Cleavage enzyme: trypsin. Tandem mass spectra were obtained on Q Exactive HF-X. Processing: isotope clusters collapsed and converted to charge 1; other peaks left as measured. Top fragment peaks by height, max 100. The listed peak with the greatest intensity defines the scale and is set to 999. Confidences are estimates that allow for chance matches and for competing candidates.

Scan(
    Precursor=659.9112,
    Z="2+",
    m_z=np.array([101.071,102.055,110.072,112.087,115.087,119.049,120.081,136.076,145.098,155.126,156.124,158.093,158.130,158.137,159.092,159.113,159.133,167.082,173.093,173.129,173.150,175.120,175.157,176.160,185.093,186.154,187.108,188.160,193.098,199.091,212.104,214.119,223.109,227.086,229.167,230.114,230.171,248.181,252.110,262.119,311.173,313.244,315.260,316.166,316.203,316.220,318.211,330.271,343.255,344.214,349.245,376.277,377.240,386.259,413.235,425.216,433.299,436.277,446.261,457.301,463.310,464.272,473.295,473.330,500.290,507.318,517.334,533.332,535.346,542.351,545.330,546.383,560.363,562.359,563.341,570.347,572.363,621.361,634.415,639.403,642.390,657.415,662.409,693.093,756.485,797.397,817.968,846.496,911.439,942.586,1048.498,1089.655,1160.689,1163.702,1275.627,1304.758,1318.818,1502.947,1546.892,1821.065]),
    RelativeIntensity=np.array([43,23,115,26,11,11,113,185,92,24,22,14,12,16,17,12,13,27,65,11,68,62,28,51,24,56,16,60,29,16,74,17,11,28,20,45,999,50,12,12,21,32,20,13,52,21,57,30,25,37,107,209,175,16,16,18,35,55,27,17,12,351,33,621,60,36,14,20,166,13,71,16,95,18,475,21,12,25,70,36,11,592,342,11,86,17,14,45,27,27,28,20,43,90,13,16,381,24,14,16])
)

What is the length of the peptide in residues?
Peptide length = 8 residues.

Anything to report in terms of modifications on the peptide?
Yep: a TMT 6/10/11-plex tag on the N-terminus and a TMT 6/10/11-plex tag on K8.

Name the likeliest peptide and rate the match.
[TMT6plex]-FSVVPSPK[TMT6plex]
Confidence: confident

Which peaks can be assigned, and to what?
{"y(1) +K[TMT6plex]": 376.277, "y(2) +P": 473.330, "y(3) +S": 560.363, "y(4) +P": 657.415, "y(5) +V": 756.485, "y(7) +SV": 942.586, "b(1) +[TMT6plex]-F": 377.240, "b(2) +S": 464.272, "b(3) +V": 563.341, "b(4) +V": 662.409, "b(6) +PS": 846.496, "y(3)-H2O": 542.351, "y(4)-H2O": 639.403, "b(2)-H2O": 446.261, "b(3)-H2O": 545.330, "a(1)": 349.245, "a(2)": 436.277, "a(3)": 535.346, "a(4)": 634.415, "prec": 1318.818, "int SV-CO": 159.113, "int PS-H2O": 167.082, "int PS": 185.093, "int SV": 187.108, "imm F": 120.081, "intact tag": 230.171}

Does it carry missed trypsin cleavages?
No, none.